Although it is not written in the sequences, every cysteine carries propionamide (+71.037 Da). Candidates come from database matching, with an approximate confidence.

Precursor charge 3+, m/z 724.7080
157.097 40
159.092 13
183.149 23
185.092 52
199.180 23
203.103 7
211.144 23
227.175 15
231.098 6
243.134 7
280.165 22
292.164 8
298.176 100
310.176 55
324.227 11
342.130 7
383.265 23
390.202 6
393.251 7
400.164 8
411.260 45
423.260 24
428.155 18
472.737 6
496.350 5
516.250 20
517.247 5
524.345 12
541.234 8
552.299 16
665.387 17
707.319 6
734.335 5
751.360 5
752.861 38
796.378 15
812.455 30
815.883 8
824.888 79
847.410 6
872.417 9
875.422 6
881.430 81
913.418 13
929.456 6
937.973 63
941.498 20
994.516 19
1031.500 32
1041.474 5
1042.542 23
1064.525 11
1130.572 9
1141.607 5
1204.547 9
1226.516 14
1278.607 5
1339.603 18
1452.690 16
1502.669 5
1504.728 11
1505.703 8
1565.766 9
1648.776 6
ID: SPIILGSPEDVTEFLEIYK with a sodium ion in place of a proton (+21.982 Da); the site is not settled, probability 0.90
Peak labels: a2 at 157.097; internal PI-CO at 183.149; b2 at 185.092; internal II-CO at 199.180; internal TE-CO at 203.103; internal PI at 211.144; internal II at 227.175; internal TE at 231.098; internal LE at 243.134; b3-H2O at 280.165; y2-H2O at 292.164; b3 at 298.176; y2 at 310.176; internal PII at 324.227; a4 at 383.265; internal EFL at 390.202; b4-H2O at 393.251; b4 at 411.260; y3 at 423.260; a5 at 496.350; b5 at 524.345; y4 at 552.299; y5 at 665.387; y12++ at 752.861; y13++ at 796.378; y6 at 812.455; y14-H2O++ at 815.883; y14++ at 824.888; y15++ at 881.430; y16-NH3++ at 929.456; y16++ at 937.973; y7 at 941.498; y17++ at 994.516; b10 at 1031.500; y8 at 1042.542; b11 at 1130.572; y9 at 1141.607; y12 at 1504.728; y14 at 1648.776

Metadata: Origin (species): Bos taurus. The digesting enzyme was trypsin. Recorded on Q Exactive HF.